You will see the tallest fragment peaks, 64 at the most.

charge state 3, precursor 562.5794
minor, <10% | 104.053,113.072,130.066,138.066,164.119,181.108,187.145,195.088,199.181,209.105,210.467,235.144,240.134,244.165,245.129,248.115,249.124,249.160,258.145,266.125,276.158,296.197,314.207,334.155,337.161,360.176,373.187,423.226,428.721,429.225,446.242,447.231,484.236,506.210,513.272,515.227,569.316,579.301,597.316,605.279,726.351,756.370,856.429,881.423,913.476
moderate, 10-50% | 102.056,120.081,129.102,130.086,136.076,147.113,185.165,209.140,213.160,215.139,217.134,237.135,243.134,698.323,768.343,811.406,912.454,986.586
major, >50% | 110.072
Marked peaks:
- y1, 147.113
- y2, 276.158
- y3, 423.226
- y5, 756.370
- b2, 237.135
- b4, 515.227
- y1-H2O, 129.102
- y1-NH3, 130.086
- y2-H2O, 258.145
- y2-NH3++, 130.066
- a2, 209.140
- imm. E, 102.056
- imm. M, 104.053
- imm. H, 110.072
- imm. F, 120.081
- imm. Y, 136.076
Matches:
1) HVYDMM(ox)HFWFEK: low
2) HVYDM(ox)MHFWFEK: low
The peaks do not settle the modification site.
Protein: Trehalose-6-phosphate hydrolase (treA, P39795)
Protein positions: 184-195
Protein's organism: Bacillus subtilis

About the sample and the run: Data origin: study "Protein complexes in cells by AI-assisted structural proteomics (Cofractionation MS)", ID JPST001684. In terms of species, the sample is from Bacillus subtilis subsp. subtilis str. 168. The sample: strain: 168. Protease used: trypsin. Measurements were performed with Q Exactive as the instrument.